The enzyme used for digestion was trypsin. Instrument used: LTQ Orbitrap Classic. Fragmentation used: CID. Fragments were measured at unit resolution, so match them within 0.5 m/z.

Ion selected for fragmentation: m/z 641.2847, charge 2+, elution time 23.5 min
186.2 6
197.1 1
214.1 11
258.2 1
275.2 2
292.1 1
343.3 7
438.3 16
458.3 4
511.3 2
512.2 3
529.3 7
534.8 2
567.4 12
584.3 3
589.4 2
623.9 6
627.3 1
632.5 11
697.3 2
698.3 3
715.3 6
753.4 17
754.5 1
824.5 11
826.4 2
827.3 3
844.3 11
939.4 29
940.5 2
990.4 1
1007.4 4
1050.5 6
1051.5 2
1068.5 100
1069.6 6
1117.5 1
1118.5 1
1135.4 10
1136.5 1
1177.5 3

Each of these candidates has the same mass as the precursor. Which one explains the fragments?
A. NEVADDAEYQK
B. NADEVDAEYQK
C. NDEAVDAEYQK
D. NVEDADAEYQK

NVEDADAEYQK, option D. The matched b and y ions number 12 for A, 11 for B, 10 for C and 17 for D.

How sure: 99%
Peak annotations: 1068.5 = y9, 939.4 = y8, 753.4 = y6, 438.3 = y3, 567.4 = y4, 632.5 = prec-18^2, 214.1 = b2, 844.3 = b8, 824.5 = y7, 1135.4 = b10, 343.3 = b3, 529.3 = b5, 715.3 = b7, 1050.5 = y9-18, 1069.6 = y9 13C, 186.2 = a2, 1007.4 = b9, 458.3 = b4, 584.3 = y10^2, 698.3 = b7-17, 827.3 = b8-17, 512.2 = b5-17, 275.2 = y2, 511.3 = b5-18, 826.4 = b8-18, 940.5 = y8 13C, 697.3 = b7-18, 1117.5 = b10-18, 990.4 = b9-17, 197.1 = b2-17, 754.5 = y6 13C, 1136.5 = b10 13C